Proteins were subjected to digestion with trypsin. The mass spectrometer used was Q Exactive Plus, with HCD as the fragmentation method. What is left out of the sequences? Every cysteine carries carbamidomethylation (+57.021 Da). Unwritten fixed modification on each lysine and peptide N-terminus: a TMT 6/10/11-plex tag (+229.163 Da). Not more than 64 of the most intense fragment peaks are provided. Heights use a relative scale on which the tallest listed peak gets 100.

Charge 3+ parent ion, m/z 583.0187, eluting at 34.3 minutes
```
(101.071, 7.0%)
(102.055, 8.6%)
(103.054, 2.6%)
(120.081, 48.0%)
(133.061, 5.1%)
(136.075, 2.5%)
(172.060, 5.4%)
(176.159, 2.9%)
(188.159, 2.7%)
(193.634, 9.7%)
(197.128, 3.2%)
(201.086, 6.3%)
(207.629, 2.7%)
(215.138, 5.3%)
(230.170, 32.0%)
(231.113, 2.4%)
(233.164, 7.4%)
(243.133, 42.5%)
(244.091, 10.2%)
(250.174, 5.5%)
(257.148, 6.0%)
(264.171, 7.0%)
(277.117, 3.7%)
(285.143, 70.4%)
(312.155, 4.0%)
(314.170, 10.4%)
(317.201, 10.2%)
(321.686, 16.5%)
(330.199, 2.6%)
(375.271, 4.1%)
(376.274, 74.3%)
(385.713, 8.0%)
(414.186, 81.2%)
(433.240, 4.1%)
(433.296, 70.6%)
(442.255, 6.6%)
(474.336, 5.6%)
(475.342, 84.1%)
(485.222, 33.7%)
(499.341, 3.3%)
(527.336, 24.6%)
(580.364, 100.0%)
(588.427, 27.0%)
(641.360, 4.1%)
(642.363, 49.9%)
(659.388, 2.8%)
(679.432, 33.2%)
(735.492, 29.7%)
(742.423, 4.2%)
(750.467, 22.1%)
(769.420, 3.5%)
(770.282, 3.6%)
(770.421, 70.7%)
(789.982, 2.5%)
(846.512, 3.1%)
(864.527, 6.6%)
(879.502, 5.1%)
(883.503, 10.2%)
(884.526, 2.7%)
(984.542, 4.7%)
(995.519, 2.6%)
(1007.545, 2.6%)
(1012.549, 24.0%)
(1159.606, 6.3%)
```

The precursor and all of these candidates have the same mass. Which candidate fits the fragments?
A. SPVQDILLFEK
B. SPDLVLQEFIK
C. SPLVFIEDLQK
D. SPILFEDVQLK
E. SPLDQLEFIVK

Answer: E
The matched b and y ions number 2 for A, 3 for B, 3 for C, 3 for D and 12 for E.

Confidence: very strong, 99%
Peaks accounted for:
376.274  y1
475.342  y2
588.427  y3
735.492  y4
864.527  y5
317.201  b1
527.336  b3
642.363  b4
770.421  b5
883.503  b6
1012.549  b7
1159.606  b8
995.519  b7-NH3
499.341  a3
742.423  a5
215.138  int LE-CO
243.133  int LE
244.091  int DQ
277.117  int EF
101.071  imm(Q)
102.055  imm(E)
120.081  imm(F)
230.170  whole tag